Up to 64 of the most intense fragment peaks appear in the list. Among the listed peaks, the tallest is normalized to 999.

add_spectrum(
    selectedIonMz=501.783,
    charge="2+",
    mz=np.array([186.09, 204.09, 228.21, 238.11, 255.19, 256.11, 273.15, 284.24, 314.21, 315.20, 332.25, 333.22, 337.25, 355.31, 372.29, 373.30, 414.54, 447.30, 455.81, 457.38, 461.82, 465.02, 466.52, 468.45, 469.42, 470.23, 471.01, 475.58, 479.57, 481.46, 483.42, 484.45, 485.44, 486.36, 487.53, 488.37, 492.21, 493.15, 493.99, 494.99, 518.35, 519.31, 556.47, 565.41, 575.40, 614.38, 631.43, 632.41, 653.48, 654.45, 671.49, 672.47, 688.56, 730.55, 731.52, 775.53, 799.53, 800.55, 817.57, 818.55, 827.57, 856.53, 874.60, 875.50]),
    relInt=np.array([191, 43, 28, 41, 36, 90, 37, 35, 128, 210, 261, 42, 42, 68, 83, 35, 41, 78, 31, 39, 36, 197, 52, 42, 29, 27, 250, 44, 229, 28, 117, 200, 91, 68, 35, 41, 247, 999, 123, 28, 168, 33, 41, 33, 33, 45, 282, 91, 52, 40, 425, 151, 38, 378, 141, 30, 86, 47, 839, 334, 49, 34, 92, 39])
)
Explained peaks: y3 +QGK = 332.25, y4 +D = 447.30, y5 +A = 518.35, y6 +L = 631.43, y7 +V = 730.55, y8 +S = 817.57, b2 +[+57.0215]-KS = 273.15, b3 +V = 372.29, b4 +L = 485.44, b5 +A = 556.47, b6 +D = 671.49, b7 +Q = 799.53, b8 +G = 856.53, y3-H2O = 314.21, y3-NH3 = 315.20, y6-NH3 = 614.38, b2-H2O = 255.19, b2-NH3 = 256.11, b3-NH3 = 355.31, b4-NH3 = 468.45, b6-H2O = 653.48, a4 = 457.38, precursor-H2O²⁺ = 493.15, y5+i = 519.31, y6+i = 632.41, b6+i = 672.47, y7+i = 731.52, y8+i = 818.55
Interpretation: [+57.0215]-KSVLADQGK
Certainty: medium, 80%
Close rivals: K[+57.0215]SVLADQGK - very low, 10%
Protein match: Bcl-2-associated transcription factor 1 (Bclaf1, Q8K019)
Position in protein: 411-419
Neutral mass: 1001.551 Da

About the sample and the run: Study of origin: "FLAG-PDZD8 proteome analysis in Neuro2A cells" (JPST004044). The sample was obtained from Mus musculus. Experimental condition: strain: Neuro2A; material: cells; extract: FLAG immunoprecipitate. Digestion enzyme: trypsin. Acquisition instrument: LTQ Orbitrap. Expect fragment mass errors of up to 0.5 m/z.